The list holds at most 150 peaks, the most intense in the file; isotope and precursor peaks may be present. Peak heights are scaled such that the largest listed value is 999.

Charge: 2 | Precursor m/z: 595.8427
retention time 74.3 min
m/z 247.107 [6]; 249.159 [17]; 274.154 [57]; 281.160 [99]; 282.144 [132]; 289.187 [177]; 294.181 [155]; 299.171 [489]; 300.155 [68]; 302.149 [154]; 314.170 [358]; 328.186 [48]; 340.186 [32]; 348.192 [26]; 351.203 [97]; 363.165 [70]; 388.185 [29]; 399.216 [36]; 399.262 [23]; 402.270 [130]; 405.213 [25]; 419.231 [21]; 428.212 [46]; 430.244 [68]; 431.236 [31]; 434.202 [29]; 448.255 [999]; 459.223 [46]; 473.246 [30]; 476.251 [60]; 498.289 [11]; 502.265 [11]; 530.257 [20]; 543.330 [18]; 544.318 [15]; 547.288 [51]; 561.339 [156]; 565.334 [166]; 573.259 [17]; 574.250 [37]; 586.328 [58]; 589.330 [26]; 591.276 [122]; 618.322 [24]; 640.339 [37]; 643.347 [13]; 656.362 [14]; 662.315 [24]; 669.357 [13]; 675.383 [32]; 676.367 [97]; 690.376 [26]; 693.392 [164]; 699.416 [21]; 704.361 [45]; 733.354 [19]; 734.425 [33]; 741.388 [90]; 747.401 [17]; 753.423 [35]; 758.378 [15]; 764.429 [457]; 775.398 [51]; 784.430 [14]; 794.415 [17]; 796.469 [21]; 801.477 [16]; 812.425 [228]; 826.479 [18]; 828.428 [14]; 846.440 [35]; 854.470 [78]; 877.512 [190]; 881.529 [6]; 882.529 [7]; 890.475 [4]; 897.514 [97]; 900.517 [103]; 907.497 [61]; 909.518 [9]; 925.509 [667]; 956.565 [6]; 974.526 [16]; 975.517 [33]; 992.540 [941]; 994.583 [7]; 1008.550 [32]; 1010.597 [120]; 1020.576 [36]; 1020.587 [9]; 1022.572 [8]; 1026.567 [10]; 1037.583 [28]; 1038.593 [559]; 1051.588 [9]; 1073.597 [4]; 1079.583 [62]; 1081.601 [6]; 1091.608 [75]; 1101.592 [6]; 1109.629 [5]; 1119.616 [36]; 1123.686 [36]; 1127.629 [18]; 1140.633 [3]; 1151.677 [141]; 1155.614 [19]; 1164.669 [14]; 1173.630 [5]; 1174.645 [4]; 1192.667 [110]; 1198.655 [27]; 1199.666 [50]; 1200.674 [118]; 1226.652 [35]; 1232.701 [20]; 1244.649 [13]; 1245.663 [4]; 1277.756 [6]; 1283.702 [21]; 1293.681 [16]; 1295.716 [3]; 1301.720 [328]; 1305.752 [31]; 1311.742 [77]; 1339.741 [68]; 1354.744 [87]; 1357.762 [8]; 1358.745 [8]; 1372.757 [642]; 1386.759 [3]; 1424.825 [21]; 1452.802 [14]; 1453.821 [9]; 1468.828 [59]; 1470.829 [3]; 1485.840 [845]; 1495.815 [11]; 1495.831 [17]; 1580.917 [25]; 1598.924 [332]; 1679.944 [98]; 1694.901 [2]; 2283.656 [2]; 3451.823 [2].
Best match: VVDLAQYIAAK
How sure: 0.99
Elemental formula: C55H91N13O16
Mass error: +0.1 ppm
Bonds covered: 8 of 10
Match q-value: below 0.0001
Neutral mass: 1189.671 Da
Peak labels:
289.187 → y3
300.155 → int DLA
314.170 → b3
328.186 → int VDL
348.192 → int YIA
363.165 → int AQY
402.270 → y4
405.213 → int QYI
419.231 → int YIAA
428.212 → int DLAQ
476.251 → int LAQY
498.289 → b5
565.334 → y5
676.367 → y6-NH3
693.392 → y6
747.401 → y7-NH3
764.429 → y7
877.512 → y8
974.526 → y9-H2O
975.517 → y9-NH3
992.540 → y9
1026.567 → b10-H2O
1073.597 → y10-H2O
1091.608 → y10
Apparently also in the isolation window: NAILATGSRPIEIPGFK [z=3] - y2 294.181, b3 299.171, y3 351.203, y4 448.255, y5 561.339, y6 690.376, y8 900.517, y11 1200.674, y12 1301.720, y13 1372.757, y14 1485.840, y15 1598.924

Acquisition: The sample analysed here came from Priestia megaterium NBRC 15308 = ATCC 14581. Conditions of this sample: strain: NBRC 15308 (ATCC 14581). Proteins were digested with trypsin. Run on Q Exactive.